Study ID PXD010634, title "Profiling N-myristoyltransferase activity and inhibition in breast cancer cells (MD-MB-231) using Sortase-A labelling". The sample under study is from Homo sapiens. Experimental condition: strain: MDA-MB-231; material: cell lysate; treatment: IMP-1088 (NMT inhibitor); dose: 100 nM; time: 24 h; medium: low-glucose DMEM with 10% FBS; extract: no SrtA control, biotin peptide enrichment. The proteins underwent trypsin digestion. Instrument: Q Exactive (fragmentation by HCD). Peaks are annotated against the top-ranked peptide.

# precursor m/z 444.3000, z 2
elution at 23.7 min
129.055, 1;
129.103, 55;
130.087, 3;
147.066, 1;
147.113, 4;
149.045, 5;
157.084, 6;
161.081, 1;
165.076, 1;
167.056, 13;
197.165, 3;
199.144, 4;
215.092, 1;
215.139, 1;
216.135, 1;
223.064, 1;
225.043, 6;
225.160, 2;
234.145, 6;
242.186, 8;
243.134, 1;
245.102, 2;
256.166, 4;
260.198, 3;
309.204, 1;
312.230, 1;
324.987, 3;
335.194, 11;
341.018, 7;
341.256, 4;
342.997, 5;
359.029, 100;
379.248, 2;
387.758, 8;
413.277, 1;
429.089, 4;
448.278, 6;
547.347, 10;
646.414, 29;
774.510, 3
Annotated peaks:
mz,ion
147.113,y1
234.145,y2
335.194,y3
448.278,y4
547.347,y5
646.414,y6
774.510,y7
387.758,y7++
242.186,b2
341.256,b3
129.103,y1-H2O
130.087,y1-NH3
216.135,y2-H2O
379.248,y7-NH3++
225.160,b2-NH3
312.230,int VVI
413.277,int VVIT
Peptide: LKVVITSK (confidence 0.99)
PTMs: none
Elemental formula: C41H78N10O11
Theoretical neutral mass: 886.5852 Da
Share of listed intensity explained: 47%
Bonds covered: 7 of 7
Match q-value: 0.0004
Measured neutral mass: 886.585 Da
Residues whose order the peaks leave open: none